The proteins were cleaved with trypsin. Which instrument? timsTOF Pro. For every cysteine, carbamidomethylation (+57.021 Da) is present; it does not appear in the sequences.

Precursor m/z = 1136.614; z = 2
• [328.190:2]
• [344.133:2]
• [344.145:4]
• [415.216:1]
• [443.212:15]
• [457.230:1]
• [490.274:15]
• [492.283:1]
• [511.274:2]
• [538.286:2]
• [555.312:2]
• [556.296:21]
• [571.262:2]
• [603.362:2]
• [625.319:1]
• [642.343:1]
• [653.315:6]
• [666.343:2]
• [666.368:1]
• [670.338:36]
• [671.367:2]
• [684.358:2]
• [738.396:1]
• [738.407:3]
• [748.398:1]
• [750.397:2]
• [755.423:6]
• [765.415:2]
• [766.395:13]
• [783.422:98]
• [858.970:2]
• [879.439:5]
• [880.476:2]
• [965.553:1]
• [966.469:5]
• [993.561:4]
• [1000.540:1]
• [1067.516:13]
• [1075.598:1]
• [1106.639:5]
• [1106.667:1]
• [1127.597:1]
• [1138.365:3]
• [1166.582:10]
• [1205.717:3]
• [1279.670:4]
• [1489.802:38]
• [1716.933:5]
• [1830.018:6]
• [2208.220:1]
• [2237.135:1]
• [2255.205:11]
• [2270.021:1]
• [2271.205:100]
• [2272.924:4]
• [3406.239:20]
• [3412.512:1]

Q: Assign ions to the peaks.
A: 490.274 is y_4, 603.362 is y_5, 750.397 is y_6, 879.439 is y_7, 966.469 is y_8, 1067.516 is y_9, 1166.582 is y_10, 1279.670 is y_11, 1489.802 is y_13, 1716.933 is y_15, 858.970 is y_15++, 1830.018 is y_16, 344.145 is b_3, 443.212 is b_4, 556.296 is b_5, 670.338 is b_6, 783.422 is b_7, 880.476 is b_8, 993.561 is b_9, 1106.639 is b_10, 1205.717 is b_11, 538.286 is b_5-H2O, 653.315 is b_6-NH3, 765.415 is b_7-H2O, 766.395 is b_7-NH3, 415.216 is a_4, 642.343 is a_6, 755.423 is a_7, 1127.597 is precursor-H2O++

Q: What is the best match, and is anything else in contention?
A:
1) DLDVINIPLLVTSEM[Oxidation]LPAFR, probability 99%

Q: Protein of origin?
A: Complement C3-like (LOC113065133, A0A6P6M5W1, Carassius auratus), residues 512 to 531; it is shared, with other genes numbering 1.

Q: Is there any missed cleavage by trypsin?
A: No site was missed.

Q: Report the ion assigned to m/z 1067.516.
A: mz=1067.516; ion=y_9; description=the last 9 residues (TSEMLPAFR), charge 1+

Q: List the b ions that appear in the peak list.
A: b3, b4, b5, b6, b7, b8, b9, b10 and b11.